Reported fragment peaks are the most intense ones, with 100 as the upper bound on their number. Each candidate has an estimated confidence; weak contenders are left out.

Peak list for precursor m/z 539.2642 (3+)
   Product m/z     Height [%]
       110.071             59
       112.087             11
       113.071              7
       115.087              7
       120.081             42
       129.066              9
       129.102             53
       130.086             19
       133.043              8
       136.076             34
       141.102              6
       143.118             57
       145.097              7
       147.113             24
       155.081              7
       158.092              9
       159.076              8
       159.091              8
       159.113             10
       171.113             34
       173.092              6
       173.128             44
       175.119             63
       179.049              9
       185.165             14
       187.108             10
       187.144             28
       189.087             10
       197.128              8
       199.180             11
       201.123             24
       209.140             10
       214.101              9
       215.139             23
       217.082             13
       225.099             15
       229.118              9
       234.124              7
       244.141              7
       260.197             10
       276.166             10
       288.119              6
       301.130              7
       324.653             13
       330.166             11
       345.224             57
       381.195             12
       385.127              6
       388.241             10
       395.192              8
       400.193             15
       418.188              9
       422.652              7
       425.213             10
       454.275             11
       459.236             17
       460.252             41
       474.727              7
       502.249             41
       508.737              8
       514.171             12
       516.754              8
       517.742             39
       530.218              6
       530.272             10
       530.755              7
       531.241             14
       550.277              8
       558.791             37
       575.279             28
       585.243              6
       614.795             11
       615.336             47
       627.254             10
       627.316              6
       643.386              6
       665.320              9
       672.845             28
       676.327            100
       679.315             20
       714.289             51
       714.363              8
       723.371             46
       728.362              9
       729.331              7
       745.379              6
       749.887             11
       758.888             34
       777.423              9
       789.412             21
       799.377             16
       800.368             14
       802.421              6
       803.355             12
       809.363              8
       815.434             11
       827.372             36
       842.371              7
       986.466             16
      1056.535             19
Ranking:
  SLSHC[Carbamidomethyl]ELITDDGIR [almost certain]
Precursor error: +2.2 ppm | Intensity explained: 34% | Bond coverage: 10 of 13 | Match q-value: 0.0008 | Protein's organism: Bos taurus | Order taken from the database: S1-L2, S3-H4, G12-I13
Matched peaks: 676.327 y6, 175.119 y1, 110.071 imm(H), 345.224 y3, 714.289 b6, 173.128 a2, 460.252 y4, 827.372 b7, 575.279 y5, 201.123 b2, 789.412 y7, 799.377 a7, 514.171 int SHC[Carbamidomethyl]E, 330.166 int ITD, 112.087 imm(R-NH3), 425.213 b4, 158.092 y1-NH3, 809.363 b7-H2O, 133.043 imm(C(cam)), 385.127 int SHC[Carbamidomethyl], 585.243 b5

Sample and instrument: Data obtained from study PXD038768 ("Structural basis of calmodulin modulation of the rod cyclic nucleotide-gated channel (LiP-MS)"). Organism: Bos taurus. The sample: material: rod outer segment membranes. The proteins underwent trypsin digestion. These are HCD spectra acquired on Orbitrap Exploris 480.